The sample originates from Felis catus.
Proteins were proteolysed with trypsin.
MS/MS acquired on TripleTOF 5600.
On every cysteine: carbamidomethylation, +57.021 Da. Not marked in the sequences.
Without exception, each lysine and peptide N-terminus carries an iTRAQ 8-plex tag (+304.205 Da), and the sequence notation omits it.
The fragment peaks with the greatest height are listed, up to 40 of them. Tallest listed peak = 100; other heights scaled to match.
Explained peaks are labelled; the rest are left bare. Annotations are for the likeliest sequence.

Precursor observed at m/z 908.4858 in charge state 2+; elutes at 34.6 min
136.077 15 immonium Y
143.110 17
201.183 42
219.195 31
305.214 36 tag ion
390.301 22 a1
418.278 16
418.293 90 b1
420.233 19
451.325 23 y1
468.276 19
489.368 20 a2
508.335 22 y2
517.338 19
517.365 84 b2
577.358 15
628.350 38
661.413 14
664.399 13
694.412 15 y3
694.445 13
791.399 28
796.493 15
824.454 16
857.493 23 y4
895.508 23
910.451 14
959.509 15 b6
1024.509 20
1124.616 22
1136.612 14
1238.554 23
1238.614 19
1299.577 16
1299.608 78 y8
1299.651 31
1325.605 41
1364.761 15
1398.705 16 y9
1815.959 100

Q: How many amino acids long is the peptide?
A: Its length is 10 residues.

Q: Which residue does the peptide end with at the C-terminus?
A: Lysine, K.

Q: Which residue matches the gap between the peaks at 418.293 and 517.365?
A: Spacing 99.072 -> valine (V), residue mass 99.068.

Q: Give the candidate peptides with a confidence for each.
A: LVPDDDYWGK
Reliability: 99%